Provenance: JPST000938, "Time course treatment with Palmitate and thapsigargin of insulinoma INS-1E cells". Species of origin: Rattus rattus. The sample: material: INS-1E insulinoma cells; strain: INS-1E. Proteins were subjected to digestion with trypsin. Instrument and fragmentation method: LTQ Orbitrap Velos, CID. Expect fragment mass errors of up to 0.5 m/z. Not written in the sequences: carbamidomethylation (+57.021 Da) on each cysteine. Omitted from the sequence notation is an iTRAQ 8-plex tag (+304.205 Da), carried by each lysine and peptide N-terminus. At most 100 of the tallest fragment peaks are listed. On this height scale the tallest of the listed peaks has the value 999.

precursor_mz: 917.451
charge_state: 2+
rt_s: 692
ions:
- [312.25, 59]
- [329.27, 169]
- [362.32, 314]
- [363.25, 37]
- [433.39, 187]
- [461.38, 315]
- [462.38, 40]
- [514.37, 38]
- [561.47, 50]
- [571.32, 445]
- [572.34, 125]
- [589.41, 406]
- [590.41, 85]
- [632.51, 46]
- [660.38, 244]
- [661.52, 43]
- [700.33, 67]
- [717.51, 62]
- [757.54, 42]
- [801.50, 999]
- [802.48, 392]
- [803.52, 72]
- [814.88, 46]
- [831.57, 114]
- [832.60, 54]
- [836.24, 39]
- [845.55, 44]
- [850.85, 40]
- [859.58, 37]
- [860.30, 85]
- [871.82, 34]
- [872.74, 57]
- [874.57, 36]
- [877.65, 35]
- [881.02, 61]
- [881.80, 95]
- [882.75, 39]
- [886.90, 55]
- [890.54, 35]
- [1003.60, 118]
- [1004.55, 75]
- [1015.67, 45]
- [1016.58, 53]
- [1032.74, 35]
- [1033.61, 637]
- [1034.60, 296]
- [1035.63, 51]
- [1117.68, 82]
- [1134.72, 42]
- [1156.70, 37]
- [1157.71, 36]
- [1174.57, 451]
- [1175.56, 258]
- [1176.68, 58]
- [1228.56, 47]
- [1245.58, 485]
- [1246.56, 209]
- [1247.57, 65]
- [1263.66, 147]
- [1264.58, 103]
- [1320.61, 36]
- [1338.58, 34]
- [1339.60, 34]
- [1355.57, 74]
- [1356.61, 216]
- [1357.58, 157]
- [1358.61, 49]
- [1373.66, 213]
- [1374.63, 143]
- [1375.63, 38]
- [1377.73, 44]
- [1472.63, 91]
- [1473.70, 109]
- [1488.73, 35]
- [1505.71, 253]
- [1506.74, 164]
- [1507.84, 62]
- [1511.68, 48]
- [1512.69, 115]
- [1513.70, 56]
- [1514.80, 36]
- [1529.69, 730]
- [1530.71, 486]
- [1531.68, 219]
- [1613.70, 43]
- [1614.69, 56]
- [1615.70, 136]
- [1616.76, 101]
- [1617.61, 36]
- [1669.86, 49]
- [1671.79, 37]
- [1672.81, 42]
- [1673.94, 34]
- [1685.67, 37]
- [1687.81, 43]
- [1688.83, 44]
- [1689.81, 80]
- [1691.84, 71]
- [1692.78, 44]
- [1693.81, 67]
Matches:
  GVQAGNSDTEGGQPGR [very high, 99%]
Modified residues: only the fixed ones
Chemical formula: C66[13C]7H120N25[15N]O29
Theoretical neutral mass: 1832.8920 Da
Backbone bonds with an ion: 12 of 15
From protein: Apoptotic chromatin condensation inducer in the nucleus (Acin1, E9PST5)
Position in protein: 833-848
Fragment ions:
y3-17 312.25
y3 329.27
b1 362.32
b1+i 363.25
a2 433.39
b2 461.38
b2+i 462.38
y5 514.37
a3 561.47
y6 571.32
b3 589.41
b3+i 590.41
a4 632.51
b4 660.38
b4+i 661.52
b5 717.51
y8 801.50
y8+i 802.48
b6 831.57
b6+i 832.60
a7 890.54
y10 1003.60
y10+i 1004.55
b8-18 1015.67
b8-17 1016.58
b8 1033.61
b8+i 1034.60
y11 or b9-17 1117.68
b9 1134.72
y12 1174.57
y12+i 1175.56
y13-17 1228.56
y13 1245.58
y13+i 1246.56
b10 1263.66
b10+i 1264.58
b11 1320.61
y14-18 1355.57
y14-17 1356.61
y14-17+i 1357.58
y14 1373.66
y14+i 1374.63
b12 1377.73
y15 1472.63
b13-17 1488.73
b13 1505.71
b13+i 1506.74